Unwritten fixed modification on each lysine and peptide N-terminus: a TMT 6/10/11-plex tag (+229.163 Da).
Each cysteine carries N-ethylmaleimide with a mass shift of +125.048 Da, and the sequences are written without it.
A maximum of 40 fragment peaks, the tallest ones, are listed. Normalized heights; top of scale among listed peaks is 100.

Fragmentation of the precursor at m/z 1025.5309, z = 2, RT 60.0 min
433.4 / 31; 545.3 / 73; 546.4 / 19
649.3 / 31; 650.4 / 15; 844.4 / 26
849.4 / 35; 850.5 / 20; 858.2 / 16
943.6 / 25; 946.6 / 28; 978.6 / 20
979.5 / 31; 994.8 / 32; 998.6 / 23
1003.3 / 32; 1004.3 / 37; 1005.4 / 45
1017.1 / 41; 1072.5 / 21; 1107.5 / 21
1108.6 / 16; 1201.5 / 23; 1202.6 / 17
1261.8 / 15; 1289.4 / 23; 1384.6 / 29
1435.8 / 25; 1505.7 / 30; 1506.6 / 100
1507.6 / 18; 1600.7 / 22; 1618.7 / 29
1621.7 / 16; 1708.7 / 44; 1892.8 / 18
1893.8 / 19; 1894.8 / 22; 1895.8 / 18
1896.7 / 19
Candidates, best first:
#1 LSDACVEESISEGK: 99%
Chemical formula: C81[13C]8H146N18[15N]2O32S | Mass error: +6.4 ppm | Explained intensity: 40% | Cleavages seen: 7 of 13 | Taxon: Mus musculus
Fragment ions:
* 433.4 = y2
* 545.3 = b3
* 546.4 = b3+i
* 649.3 = y4
* 650.4 = y4+i
* 844.4 = b5
* 849.4 = y6
* 850.5 = y6+i
* 943.6 = b6
* 978.6 = y7
* 1072.5 = b7
* 1107.5 = y8
* 1108.6 = y8+i
* 1201.5 = b8
* 1202.6 = b8+i
* 1384.6 = b10-NH3
* 1505.7 = y11

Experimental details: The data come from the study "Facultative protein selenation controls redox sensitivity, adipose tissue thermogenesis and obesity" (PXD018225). The analysed material came from Mus musculus. The digest was prepared with trypsin. Fragmentation: CID; instrument: LTQ Orbitrap Velos. Low-resolution MS/MS; allow 0.5 m/z on fragment masses.